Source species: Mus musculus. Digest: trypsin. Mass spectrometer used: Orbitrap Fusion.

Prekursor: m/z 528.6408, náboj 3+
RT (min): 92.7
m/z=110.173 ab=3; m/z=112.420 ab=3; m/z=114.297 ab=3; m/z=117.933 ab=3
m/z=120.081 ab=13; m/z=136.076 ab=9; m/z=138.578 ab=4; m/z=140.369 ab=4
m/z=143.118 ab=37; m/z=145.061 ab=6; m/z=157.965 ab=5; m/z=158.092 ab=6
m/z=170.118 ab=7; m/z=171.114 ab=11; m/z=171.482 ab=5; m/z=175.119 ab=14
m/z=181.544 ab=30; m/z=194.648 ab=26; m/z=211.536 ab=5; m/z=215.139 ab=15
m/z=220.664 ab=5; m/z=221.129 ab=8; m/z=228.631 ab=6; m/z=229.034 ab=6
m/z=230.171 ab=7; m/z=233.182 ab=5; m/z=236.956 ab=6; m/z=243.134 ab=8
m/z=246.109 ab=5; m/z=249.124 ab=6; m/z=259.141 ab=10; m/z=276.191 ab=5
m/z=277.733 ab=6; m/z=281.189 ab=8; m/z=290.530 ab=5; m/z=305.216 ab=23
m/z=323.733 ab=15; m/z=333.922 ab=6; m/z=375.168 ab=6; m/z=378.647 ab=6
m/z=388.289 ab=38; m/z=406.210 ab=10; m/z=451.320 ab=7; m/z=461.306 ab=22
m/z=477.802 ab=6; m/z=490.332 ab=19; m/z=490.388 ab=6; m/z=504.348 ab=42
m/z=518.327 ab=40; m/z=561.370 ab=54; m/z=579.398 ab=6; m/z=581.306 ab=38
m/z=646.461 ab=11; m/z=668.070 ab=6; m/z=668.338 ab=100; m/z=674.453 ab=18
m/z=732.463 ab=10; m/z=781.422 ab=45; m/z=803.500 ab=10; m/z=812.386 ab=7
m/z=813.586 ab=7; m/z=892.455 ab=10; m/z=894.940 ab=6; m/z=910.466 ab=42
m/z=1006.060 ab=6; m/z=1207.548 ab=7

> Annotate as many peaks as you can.
175.119: y1 | 581.306: y5 | 668.338: y6 | 781.422: y7 | 910.466: y8 | 504.348: b2 | 561.370: b3 | 281.189: b3²⁺ | 674.453: b4 | 803.500: b5 | 158.092: y1-NH3 | 259.141: y2-NH3 | 406.210: y3-NH3 | 892.455: y8-H2O | 646.461: a4 | 143.118: int(GL-CO) | 145.061: int(SG) | 171.114: int(GL) | 215.139: int(LE-CO) | 221.129: int(TF-CO) | 243.134: int(LE) | 246.109: int(SGT) | 249.124: int(TF) | 490.332: int(K(+304.21)G) | 732.463: int(K(+304.21)GLE) | 120.081: Imm-F | 305.216: cleaved tag

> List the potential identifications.
#1 AK(+304.21)GLEISGTFTR: 99%

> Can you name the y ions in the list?
y1, y5, y6, y7 and y8.